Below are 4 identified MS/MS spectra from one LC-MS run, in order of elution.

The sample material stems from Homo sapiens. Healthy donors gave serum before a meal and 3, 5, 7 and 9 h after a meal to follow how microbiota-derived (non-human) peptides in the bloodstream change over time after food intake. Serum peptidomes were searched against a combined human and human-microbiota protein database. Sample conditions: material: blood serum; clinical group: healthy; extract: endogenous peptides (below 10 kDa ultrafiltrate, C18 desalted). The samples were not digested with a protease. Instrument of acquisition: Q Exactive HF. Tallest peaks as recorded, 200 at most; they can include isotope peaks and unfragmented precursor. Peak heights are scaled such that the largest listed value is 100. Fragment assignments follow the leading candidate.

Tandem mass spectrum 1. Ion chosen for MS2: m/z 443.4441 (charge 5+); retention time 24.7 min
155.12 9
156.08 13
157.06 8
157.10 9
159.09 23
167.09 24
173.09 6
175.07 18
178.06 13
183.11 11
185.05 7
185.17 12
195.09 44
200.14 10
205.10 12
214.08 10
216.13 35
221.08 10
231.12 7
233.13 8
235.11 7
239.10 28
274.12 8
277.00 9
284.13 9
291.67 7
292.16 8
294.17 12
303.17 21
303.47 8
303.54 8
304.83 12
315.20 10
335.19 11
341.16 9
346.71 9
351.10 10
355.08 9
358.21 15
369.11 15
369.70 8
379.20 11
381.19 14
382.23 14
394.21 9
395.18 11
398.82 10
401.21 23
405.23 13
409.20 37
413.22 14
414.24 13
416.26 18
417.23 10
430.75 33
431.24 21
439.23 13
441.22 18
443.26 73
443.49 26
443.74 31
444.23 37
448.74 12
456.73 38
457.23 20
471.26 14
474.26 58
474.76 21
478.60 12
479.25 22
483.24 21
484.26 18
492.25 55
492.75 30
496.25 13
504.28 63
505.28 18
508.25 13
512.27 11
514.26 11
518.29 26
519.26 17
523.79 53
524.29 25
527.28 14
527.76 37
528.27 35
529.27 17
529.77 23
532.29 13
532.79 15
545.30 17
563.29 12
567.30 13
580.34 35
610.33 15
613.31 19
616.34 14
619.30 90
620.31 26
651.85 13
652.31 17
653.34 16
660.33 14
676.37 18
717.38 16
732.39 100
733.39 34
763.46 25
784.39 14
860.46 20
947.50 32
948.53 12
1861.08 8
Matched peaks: y4 = 504.28 | y5 +D = 619.30 | y6 +I = 732.39 | y7^2+ +K = 430.75 | y8 +S = 947.50 | y8^2+ = 474.26 | y9^2+ +V = 523.79 | y10^2+ +I = 580.34 | b2 +SS = 175.07 | b8 = 784.39 | b9^2+ +Q = 456.73 | b9^3+ = 304.83 | b10^2+ +A = 492.25 | b11^2+ +A = 527.76 | b2-18 = 157.06 | b3-18 = 214.08 | b10-18^2+ = 483.24 | VKS internal = 315.20 | b9^2+ isotope = 457.23 | y8^2+ isotope = 474.76 | y4 isotope = 505.28 | y9^2+ isotope = 524.29 | b11^2+ isotope = 528.27 | y5 isotope = 620.31 | y6 isotope = 733.39
Likeliest peptide: SSGVKSTHQAAIVSKIDSRLE (prob. 99%)
Modifications: none | Backbone bonds with an ion: 11 of 20 | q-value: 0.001 | Species: Homo sapiens

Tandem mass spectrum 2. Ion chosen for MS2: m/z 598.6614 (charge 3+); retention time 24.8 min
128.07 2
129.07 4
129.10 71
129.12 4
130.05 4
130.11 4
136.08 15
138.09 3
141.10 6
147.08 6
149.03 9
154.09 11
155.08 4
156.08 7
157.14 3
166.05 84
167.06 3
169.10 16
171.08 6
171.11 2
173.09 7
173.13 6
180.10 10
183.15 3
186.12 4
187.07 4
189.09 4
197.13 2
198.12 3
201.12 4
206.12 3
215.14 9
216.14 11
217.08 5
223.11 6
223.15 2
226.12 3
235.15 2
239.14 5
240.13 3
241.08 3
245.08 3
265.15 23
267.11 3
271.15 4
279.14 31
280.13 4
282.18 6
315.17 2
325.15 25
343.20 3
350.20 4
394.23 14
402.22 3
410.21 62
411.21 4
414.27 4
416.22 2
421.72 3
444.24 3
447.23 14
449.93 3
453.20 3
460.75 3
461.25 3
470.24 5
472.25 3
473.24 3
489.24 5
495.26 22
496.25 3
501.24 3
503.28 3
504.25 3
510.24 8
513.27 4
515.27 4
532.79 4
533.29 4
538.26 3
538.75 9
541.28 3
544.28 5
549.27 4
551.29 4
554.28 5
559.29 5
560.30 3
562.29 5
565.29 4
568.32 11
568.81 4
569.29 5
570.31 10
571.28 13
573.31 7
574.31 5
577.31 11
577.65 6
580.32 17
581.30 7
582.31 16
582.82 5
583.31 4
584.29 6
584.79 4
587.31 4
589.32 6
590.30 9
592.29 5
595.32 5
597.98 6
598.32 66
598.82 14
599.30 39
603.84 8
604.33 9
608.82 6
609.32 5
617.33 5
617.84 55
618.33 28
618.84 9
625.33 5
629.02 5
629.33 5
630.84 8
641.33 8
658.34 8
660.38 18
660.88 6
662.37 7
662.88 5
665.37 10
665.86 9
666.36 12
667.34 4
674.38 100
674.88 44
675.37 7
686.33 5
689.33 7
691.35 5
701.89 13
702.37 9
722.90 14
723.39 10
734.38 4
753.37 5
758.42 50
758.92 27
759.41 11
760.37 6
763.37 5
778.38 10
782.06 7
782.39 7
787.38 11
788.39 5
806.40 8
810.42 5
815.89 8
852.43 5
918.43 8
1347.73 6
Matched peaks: y1 +M[Oxidation] = 166.05 | y2 +I = 279.14 | y4 +PA = 447.23 | b2 +NR = 271.15 | b8^2+ = 460.75 | b10^2+ +GS = 532.79 | b11^2+ +V = 582.31 | b12^2+ +A = 617.84 | b13 +L = 1347.73 | b13^2+ = 674.38 | b14^2+ +P = 722.90 | b15^2+ +A = 758.42 | y2-64 = 215.14 | y13-18^2+ = 675.37 | b4-17 = 410.21 | b11-18^2+ = 573.31 | b12-18^2+ = 608.82 | b13-18^2+ = 665.37 | ALP internal = 282.18 | y1 isotope = 167.06 | b4-17 isotope = 411.21 | b8^2+ isotope = 461.25 | b11^2+ isotope = 582.82 | b12-18^2+ isotope = 609.32 | b12^2+ isotope = 618.33 | b12^2+ 2nd isotope = 618.84 | b13-18^2+ isotope = 665.86 | b13-18^2+ 2nd isotope = 666.36 | b13^2+ isotope = 674.88
Likeliest peptide: NRVGKVEHGSVALPAIM[Oxidation] (prob. 90%)
Modifications: oxidation on M17 | Backbone bonds with an ion: 9 of 16 | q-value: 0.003 | Species: Homo sapiens

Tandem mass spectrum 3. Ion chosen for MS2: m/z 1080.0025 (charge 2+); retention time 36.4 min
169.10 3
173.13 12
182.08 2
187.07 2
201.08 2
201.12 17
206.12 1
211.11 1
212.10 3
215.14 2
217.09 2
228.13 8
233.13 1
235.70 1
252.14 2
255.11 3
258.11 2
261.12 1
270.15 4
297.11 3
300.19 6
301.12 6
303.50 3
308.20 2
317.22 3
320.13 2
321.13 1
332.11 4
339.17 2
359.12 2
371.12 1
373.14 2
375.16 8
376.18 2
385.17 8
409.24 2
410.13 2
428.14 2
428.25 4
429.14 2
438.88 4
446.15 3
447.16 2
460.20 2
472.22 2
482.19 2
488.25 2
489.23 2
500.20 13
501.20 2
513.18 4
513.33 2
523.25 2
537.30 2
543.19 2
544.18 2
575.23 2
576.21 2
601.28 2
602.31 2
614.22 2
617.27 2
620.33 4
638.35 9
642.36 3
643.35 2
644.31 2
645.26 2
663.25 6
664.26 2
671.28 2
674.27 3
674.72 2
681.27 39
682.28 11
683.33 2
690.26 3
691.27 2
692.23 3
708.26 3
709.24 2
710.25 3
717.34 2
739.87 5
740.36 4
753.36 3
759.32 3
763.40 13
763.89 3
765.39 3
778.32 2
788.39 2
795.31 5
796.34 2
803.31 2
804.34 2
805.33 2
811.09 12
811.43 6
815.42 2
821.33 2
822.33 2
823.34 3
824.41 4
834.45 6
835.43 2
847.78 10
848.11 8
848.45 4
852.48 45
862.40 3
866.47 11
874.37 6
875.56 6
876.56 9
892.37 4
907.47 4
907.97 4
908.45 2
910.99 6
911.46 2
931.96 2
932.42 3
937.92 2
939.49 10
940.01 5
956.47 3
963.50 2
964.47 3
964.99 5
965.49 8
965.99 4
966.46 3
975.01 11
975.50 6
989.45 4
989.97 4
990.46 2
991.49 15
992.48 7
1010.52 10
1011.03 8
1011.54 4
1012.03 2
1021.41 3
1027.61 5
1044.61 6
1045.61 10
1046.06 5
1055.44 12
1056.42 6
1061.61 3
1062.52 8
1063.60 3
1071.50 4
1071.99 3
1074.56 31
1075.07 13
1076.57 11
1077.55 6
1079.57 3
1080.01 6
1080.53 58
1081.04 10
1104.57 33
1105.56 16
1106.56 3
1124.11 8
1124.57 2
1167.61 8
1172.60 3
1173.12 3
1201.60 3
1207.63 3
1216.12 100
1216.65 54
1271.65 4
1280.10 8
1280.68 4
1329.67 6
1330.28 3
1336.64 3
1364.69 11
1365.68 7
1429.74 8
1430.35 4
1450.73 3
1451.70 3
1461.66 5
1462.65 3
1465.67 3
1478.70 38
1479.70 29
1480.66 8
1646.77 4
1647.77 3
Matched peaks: y1 +Y = 182.08 | y2 +D = 297.11 | y4 +TD = 513.18 | y6 +PA = 681.27 | y7 +N = 795.31 | y9 +PY = 1055.44 | b5 = 642.36 | b8 +GYE = 991.49 | b9 +L = 1104.57 | b10 +P = 1201.60 | b11 +Y = 1364.69 | b12 +N = 1478.70 | b12^2+ = 739.87 | b13^2+ +P = 788.39 | b16^2+ +ATD = 931.96 | b17^2+ +D = 989.45 | y6-18 = 663.25 | a9 = 1076.57 | a12 = 1450.73 | precursor-17^2+ = 1071.50 | y6-18 isotope = 664.26 | y6 isotope = 682.28 | b12^2+ isotope = 740.36 | b11 isotope = 1365.68 | b12 isotope = 1479.70
Likeliest peptide: RVKEEGYELPYNPATDDY (prob. 90%)
Modifications: none | Backbone bonds with an ion: 10 of 17 | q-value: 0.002 | Species: Homo sapiens

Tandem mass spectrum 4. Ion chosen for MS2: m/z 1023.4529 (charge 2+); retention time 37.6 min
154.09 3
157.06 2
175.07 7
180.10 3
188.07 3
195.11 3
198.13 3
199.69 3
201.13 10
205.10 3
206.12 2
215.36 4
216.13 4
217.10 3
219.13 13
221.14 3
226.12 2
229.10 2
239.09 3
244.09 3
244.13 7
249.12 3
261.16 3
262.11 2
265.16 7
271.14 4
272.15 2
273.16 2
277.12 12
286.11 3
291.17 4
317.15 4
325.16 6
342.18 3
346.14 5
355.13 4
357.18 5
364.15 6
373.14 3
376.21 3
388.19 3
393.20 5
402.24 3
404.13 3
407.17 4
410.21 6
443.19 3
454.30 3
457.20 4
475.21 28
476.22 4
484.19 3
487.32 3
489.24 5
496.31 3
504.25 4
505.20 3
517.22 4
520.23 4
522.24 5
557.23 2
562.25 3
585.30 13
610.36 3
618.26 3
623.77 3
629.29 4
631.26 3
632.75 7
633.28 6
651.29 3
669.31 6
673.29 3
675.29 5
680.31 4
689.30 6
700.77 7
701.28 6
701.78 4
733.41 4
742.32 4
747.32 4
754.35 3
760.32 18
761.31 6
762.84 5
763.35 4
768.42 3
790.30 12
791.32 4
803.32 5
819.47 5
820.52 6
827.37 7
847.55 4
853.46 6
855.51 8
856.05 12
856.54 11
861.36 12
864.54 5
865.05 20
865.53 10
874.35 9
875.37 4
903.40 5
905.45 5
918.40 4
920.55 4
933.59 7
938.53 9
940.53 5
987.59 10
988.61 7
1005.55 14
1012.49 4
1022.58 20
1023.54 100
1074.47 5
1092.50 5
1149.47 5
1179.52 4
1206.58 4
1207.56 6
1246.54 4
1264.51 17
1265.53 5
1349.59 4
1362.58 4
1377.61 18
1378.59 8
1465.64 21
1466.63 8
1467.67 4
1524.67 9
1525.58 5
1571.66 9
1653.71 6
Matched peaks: y2 +SL = 219.13 | y4 +SS = 393.20 | y5 +E = 522.24 | y6 +F = 669.31 | b5 = 475.21 | b7 +PG = 629.29 | b8 +M = 760.32 | b9 +T = 861.36 | b10 +G = 918.40 | b13 +SSG = 1149.47 | b14 +D = 1264.51 | b14^2+ = 632.75 | b15 +I = 1377.61 | b15^2+ = 689.30 | b16 +F = 1524.67 | b16^2+ = 762.84 | b17 +E = 1653.71 | b17^2+ = 827.37 | y6-18 = 651.29 | b4-18 = 342.18 | b5-18 = 457.20 | b8-18 = 742.32 | b12-18 = 1074.47 | b15-18^2+ = 680.31 | GSK internal = 273.16 | FES-18 internal = 346.14 | FES internal = 364.15
Likeliest peptide: SGSKDPGMTGSSGDIFESSSL (prob. 99%)
Modifications: none | Backbone bonds with an ion: 11 of 20 | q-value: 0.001 | Species: Homo sapiens